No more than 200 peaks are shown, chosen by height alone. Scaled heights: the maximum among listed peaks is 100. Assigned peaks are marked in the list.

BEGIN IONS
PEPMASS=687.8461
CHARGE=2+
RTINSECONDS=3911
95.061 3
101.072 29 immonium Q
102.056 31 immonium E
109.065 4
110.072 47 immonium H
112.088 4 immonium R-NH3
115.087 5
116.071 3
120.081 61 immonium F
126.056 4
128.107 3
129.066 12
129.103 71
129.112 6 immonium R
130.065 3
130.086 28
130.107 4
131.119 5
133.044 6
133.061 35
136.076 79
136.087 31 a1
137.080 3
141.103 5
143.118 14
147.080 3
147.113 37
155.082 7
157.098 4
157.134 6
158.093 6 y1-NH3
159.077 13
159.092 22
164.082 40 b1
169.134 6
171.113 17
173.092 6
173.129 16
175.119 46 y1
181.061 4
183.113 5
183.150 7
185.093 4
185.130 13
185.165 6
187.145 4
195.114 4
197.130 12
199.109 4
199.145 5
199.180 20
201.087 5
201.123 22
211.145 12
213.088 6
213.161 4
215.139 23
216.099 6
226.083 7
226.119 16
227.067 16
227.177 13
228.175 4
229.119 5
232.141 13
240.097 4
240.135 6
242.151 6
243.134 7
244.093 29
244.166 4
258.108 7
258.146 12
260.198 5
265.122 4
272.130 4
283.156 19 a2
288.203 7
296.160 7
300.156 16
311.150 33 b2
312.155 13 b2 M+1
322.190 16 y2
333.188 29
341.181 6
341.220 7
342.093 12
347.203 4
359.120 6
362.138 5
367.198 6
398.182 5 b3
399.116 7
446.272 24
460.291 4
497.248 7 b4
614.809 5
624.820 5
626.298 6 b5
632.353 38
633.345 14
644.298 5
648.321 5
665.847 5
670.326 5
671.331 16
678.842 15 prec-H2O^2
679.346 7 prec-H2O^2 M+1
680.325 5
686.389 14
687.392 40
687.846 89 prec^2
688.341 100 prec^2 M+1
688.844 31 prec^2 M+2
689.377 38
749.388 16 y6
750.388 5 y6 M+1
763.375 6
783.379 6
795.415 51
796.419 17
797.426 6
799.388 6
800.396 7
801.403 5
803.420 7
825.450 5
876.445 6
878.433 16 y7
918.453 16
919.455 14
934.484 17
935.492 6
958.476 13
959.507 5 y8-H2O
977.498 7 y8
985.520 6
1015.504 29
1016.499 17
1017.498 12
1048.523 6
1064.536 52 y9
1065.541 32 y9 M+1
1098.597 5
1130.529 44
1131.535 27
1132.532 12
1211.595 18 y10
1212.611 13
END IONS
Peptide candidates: {"[Delta:H(2)C(2)]-HFSVEGQLEFR": "toss-up"}
Observed mass: 1373.678 Da

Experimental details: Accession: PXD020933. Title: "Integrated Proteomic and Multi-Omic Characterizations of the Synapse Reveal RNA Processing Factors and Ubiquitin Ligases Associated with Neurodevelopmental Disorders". The study covers Homo sapiens and Mus musculus. Experimental condition: strain: hiPSC-derived induced neurons; material: induced neurons; time: 3 weeks; extract: postsynaptic density fraction. Protease used: trypsin. Acquisition details: instrument Q Exactive, fragmentation HCD.